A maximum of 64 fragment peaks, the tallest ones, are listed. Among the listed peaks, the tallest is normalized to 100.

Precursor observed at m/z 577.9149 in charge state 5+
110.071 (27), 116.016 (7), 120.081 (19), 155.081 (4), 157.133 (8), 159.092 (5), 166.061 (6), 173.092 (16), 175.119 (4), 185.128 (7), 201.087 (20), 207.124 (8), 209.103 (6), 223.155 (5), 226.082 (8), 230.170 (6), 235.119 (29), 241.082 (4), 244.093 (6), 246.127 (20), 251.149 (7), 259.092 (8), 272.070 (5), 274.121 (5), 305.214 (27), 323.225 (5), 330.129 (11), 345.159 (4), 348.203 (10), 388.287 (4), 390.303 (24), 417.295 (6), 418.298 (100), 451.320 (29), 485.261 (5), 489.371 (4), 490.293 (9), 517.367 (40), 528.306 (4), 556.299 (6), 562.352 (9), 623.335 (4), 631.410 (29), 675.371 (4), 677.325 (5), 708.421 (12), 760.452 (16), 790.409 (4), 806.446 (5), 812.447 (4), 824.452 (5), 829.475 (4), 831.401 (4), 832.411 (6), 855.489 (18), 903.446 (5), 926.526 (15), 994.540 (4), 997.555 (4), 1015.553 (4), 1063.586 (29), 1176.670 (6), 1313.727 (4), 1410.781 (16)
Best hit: (tmtpro)-LVNEC(cam)LAEELPHIHAFEQK(tmtpro)
Match probability: 0.99
Modified residues: a TMTpro tag on the N-terminus, carbamidomethylation on C5 and a TMTpro tag on K19 | Neutral mass: 2884.538 Da
Fragment ions:
m/z 451.32: y1
m/z 708.42: y3
m/z 855.49: y4
m/z 926.53: y5
m/z 1063.59: y6
m/z 1176.67: y7
m/z 1313.73: y8
m/z 1410.78: y9
m/z 418.30: b1
m/z 517.37: b2
m/z 631.41: b3
m/z 760.45: b4
m/z 562.35: y2-NH3
m/z 1015.55: b6-H2O
m/z 390.30: a1
m/z 489.37: a2
m/z 157.13: internal LA-CO
m/z 173.09: internal AE-CO
m/z 185.13: internal LA
m/z 201.09: internal AE
m/z 207.12: internal PH-CO
m/z 209.10: internal HA
m/z 223.16: internal HI-CO
m/z 226.08: internal NE-H2O
m/z 235.12: internal PH
m/z 241.08: internal EE-H2O
m/z 244.09: internal NE
m/z 246.13: internal C(cam)L-CO
m/z 251.15: internal HI
m/z 259.09: internal EE
m/z 274.12: internal C(cam)L
m/z 330.13: internal AEE
m/z 345.16: internal C(cam)LA
m/z 348.20: internal LPH
m/z 485.26: internal PHIH
m/z 556.30: internal PHIHA
m/z 110.07: imm. H
m/z 120.08: imm. F
m/z 305.21: tag ion

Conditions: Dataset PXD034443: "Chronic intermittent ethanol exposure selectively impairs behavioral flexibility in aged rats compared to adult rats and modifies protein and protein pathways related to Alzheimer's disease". The sample originates from Rattus norvegicus. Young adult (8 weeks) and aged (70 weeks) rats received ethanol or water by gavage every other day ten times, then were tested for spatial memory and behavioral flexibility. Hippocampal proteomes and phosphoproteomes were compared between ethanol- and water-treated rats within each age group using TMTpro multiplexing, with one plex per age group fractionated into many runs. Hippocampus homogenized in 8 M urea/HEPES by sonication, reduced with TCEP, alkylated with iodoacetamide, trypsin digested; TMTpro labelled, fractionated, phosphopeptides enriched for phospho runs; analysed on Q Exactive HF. Recorded for this sample: material: hippocampus; time: aged (70 weeks old at start); tmt mix: ethanol gavage and water gavage rats; fraction: 24. Proteins were proteolysed with trypsin. Instrument: Q Exactive HF.